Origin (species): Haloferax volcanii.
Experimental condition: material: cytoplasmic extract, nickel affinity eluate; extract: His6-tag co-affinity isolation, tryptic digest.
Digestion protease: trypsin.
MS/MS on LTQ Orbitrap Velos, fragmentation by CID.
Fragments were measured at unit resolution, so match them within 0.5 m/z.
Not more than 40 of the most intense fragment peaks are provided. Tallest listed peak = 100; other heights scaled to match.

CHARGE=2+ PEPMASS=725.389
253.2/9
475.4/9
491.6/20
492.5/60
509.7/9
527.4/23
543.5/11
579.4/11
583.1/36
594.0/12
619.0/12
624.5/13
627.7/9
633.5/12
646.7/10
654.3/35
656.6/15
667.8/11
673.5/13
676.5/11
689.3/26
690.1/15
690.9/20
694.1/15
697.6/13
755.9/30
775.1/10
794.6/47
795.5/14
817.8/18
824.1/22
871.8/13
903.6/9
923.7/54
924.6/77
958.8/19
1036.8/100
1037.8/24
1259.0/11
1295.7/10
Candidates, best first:
  AITKIESQSPGYR (99%)
Modifications: none; Calculated mass: 1448.7623 Da; Intensity explained: 48%; Backbone bonds with an ion: 7 of 12; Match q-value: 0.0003; From protein: Methylmalonyl Co-A mutase-associated GTPase MeaB (meaB, A0A558G8S4); Taxon: Haloferax volcanii; Observed mass: 1448.763 Da; Order not fixed by the main ion series: A1-I2, S7-Q8, P10-R13
Peaks accounted for: y4-17 at 475.4 | y4 at 492.5 | b5 at 527.4 | y5 at 579.4 | y10(2+) at 583.1 | y11-18(2+) at 624.5 | y11(2+) at 633.5 | b6 at 656.6 | y7 at 794.6 | y7 iso1 at 795.5 | b8 at 871.8 | y8 at 923.7 | b9 at 958.8 | y9 at 1036.8